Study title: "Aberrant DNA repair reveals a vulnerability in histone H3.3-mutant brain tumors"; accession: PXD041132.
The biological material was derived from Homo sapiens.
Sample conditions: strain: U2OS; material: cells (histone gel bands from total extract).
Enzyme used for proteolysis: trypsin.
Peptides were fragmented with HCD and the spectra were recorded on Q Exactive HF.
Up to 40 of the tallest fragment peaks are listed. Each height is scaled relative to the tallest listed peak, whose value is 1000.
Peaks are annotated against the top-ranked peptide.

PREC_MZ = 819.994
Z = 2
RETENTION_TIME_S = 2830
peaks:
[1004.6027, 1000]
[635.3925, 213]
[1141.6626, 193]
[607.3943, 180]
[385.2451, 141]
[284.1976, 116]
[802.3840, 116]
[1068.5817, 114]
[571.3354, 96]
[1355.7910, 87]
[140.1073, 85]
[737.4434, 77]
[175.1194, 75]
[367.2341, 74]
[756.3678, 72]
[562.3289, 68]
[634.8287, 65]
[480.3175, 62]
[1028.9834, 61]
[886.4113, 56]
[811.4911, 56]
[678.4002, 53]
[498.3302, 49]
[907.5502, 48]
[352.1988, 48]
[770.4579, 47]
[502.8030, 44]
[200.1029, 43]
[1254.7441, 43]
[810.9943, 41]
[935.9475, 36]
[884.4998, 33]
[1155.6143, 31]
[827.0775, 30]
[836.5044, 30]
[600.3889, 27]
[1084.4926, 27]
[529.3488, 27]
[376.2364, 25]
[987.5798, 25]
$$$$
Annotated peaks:
- y1, 175.1194
- b2, 284.1976
- internal TLH, 352.1988
- b3-H2O, 367.2341
- b3, 385.2451
- b4-H2O, 480.3175
- b4, 498.3302
- y10 2+, 502.8030
- y5, 529.3488
- y11 2+, 571.3354
- y6, 600.3889
- a5, 607.3943
- b5, 635.3925
- y13 2+, 678.4002
- y7, 737.4434
- y14 2+, 770.4579
- prec-H2O 2+, 810.9943
- prec-H2O 2+ 13C, 811.4911
- y8, 836.5044
- y9, 907.5502
- y10-NH3, 987.5798
- y10, 1004.6027
- y11, 1141.6626
- y12, 1254.7441
- y13, 1355.7910
Proposed peptide: VK[Propionyl]TLHPAVHAGILAR (prob. 90%)
Molecular formula: C75H127N23O18 | Calculated mass: 1637.9729 Da | Bonds covered: 11 of 14 | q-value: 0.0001 | From protein: Bifunctional purine biosynthesis protein ATIC (ATIC, P31939) | Location: 65-79 | Residues the ladder does not order: G11-A14